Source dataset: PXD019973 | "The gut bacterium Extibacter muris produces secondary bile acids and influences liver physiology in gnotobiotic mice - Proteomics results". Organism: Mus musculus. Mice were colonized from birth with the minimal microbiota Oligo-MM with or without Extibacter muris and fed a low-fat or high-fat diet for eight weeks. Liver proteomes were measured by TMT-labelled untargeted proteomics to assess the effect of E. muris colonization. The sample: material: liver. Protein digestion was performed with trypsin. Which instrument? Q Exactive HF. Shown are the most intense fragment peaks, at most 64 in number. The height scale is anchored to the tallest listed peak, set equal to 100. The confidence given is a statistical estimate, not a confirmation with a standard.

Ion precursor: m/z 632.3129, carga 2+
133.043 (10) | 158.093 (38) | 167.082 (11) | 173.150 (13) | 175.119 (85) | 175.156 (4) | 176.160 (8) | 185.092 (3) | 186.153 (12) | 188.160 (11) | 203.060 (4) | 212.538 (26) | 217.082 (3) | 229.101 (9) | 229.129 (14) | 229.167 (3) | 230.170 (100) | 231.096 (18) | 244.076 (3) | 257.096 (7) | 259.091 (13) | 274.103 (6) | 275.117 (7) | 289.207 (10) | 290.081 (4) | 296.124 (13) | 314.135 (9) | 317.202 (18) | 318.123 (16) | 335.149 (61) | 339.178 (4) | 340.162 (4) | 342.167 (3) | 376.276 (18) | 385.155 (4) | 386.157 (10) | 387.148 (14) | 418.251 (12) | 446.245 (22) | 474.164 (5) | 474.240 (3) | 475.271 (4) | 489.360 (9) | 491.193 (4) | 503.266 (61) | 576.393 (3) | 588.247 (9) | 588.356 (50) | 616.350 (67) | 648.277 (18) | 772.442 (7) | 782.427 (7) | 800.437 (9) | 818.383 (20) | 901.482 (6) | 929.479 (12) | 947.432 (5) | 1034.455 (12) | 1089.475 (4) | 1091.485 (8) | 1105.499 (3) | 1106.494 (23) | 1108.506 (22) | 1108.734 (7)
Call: (+229.16)-SEGLPSEC(+57.02)R
Assignment confidence: 99%
Modified residues: a TMT 6/10/11-plex tag on the N-terminus and carbamidomethylation on C8
Chemical formula: C48[13C]4H87N14[15N]O19S
Calculated monoisotopic mass: 1262.6128 Da
Error: -1.2 ppm
Matched intensity: 68%
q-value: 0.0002
Species: Mus musculus
Measured neutral mass: 1262.611 Da
Annotated peaks:
y1: 175.119
y2: 335.149
y5: 648.277
y7: 818.383
y8: 947.432
b1: 317.202
b2: 446.245
b3: 503.266
b4: 616.350
b6: 800.437
b7: 929.479
y1-NH3: 158.093
y2-NH3: 318.123
b6-H2O: 782.427
a1: 289.207
a2: 418.251
a3: 475.271
a4: 588.356
a6: 772.442
a7: 901.482
PS-H2O internal: 167.082
PS internal: 185.092
SE internal: 217.082
EC(+57.02) internal: 290.081
PSE-H2O internal: 296.124
PSE internal: 314.135
PSEC(+57.02) internal: 474.164
immonium C(cam): 133.043
whole tag: 230.170